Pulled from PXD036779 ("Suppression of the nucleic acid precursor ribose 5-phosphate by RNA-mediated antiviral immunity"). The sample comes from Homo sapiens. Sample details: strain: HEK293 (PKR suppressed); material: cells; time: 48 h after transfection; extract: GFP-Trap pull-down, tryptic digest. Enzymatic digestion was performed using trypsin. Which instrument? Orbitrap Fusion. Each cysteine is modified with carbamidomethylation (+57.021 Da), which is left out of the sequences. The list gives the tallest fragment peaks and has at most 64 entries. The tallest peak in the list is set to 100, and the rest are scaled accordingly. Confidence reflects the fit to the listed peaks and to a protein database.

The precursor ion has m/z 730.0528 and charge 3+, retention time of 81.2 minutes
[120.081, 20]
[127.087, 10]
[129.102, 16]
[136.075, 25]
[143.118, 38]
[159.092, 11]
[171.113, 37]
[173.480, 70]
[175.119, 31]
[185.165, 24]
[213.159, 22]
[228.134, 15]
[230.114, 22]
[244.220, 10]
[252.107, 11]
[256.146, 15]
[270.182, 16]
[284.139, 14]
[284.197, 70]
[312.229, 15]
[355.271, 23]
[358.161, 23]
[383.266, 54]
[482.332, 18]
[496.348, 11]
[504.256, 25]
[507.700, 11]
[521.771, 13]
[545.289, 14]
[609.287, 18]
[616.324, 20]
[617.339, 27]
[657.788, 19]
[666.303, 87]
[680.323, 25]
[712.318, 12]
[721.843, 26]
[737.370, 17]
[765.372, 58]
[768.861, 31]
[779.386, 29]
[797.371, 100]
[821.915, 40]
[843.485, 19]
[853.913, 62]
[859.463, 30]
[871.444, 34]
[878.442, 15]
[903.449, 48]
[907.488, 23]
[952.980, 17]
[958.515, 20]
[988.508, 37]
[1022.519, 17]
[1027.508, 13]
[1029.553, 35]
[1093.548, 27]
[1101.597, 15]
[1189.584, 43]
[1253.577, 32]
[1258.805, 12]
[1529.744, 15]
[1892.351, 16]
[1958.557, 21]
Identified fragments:
a2: 143.118
immonium W: 159.092
b2: 171.113
y1: 175.119
VAG internal: 228.134
VLG internal: 270.182
b3: 284.197
VLV internal: 312.229
a4: 355.271
b4: 383.266
b5: 482.332
y5-CH4SO: 545.289
y5: 609.287
y6-CH4SO: 616.324
y6: 680.323
y14-CH4SO^2: 765.372
y13^2: 768.861
y7: 779.386
y14^2: 797.371
y15-CH4SO^2: 821.915
y8-CH4SO: 843.485
y15^2: 853.913
y16-CH4SO^2: 871.444
y16^2: 903.449
y8: 907.488
y17^2: 952.980
y9-CH4SO: 958.515
y9: 1022.519
y10-CH4SO: 1029.553
y10: 1093.548
y11-CH4SO: 1189.584
y11: 1253.577
y14-CH4SO: 1529.744
Interpretation: AVLVVLGPWCADKVAGM[Oxidation]MVR
ID confidence: 0.50
Also possible: AVLVVLGPWCADKVAGMM[Oxidation]VR (0.45)